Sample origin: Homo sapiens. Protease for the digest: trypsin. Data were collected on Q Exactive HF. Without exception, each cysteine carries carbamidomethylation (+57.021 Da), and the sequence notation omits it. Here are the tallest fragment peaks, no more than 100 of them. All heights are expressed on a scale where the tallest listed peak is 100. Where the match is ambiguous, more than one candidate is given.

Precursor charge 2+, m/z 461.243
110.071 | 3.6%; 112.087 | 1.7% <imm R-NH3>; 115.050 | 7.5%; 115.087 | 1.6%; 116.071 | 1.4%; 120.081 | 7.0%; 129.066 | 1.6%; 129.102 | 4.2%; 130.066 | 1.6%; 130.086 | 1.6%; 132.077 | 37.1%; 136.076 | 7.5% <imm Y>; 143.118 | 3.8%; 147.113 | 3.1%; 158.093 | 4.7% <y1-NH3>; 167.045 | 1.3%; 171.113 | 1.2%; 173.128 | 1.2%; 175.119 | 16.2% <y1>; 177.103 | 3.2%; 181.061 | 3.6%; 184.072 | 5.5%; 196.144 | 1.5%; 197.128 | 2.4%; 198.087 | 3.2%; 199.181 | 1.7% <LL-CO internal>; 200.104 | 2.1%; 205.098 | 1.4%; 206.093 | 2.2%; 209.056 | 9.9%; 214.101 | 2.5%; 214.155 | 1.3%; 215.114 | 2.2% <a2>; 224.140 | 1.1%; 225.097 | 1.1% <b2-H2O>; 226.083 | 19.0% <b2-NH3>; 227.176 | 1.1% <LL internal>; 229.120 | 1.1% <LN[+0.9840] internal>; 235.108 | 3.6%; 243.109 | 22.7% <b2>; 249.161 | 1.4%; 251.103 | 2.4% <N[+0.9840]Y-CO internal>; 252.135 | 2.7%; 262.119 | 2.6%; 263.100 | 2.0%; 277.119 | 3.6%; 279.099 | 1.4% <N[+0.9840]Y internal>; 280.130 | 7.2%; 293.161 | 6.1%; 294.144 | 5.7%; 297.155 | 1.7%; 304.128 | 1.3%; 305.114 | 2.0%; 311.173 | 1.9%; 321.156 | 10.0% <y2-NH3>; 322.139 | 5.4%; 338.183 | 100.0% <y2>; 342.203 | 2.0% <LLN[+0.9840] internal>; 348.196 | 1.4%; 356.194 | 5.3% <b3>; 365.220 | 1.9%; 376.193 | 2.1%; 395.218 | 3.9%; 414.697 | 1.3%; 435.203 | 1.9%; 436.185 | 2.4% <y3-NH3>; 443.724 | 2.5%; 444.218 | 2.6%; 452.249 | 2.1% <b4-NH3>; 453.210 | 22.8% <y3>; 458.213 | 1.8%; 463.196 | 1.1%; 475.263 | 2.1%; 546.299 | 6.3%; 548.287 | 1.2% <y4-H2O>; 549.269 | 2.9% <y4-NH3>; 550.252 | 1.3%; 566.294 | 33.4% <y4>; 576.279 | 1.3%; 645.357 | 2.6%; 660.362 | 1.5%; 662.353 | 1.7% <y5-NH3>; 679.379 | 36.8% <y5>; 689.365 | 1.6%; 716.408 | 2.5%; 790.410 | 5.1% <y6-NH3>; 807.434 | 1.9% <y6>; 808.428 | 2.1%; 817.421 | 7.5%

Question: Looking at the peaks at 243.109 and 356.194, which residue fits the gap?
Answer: The interval measures 113.085 and matches leucine or isoleucine (L/I), residue mass 113.084.

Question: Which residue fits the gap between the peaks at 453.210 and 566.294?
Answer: The gap is 113.084, which matches leucine or isoleucine (L/I), residue mass 113.084.

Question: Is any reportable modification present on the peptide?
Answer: Yes. Reportable: deamidation on N5.

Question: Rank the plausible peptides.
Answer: NQLLN[+0.9840]YR [99%]

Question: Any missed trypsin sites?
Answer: No missed sites.

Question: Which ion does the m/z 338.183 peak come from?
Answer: m/z 338.183 = y2; the last 2 residues (YR), charge 1+.